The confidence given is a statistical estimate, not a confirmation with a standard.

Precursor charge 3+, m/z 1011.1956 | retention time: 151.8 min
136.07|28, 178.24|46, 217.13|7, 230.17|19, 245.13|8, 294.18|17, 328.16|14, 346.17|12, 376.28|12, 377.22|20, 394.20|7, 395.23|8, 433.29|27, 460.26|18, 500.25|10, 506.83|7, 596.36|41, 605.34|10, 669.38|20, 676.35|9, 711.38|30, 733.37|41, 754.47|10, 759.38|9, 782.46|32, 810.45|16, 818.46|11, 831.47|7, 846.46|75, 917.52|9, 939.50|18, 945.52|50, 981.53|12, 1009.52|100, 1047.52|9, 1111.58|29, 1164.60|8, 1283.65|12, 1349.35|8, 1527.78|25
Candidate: (+229.16)-M(+15.99)DIAGIYPPVTTPFTATAEVDYGK(+229.16)
Confidence in the match: almost certain, 99%
Calculated monoisotopic mass: 3030.5666 Da | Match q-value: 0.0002 | Source protein: 4-hydroxy-2-oxoglutarate aldolase, mitochondrial (HOGA1, A0ABI7Y803) | Residues: 33-56 | Protein's organism: Felis catus | Stretches of unproven order: M1-A4, P8-T12, P13-A16, T17-A18
Interpreted peaks:
y1 376.28
y2 433.29
y3 596.36
y4 711.38
y5 810.45
y6 939.50
y8 1111.58
y12 1527.78
b4 676.35
b5 733.37
b6 846.46
b7 1009.52
y9-18 1164.60
b5-64 669.38
b6-64 782.46
b7-64 945.52
a6 818.46
a7 981.53
internal PF-28 217.13
internal PF 245.13
internal PPV 294.18
internal TPF-18 328.16
internal TPF 346.17
internal PPVT 395.23
Y immonium 136.07
cleaved tag 230.17

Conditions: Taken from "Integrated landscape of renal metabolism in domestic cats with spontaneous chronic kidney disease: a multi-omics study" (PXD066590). Organism: Felis catus. Recorded for this sample: material: kidney cortex. Proteins were proteolysed with trypsin. The spectra were recorded on Orbitrap Fusion Lumos.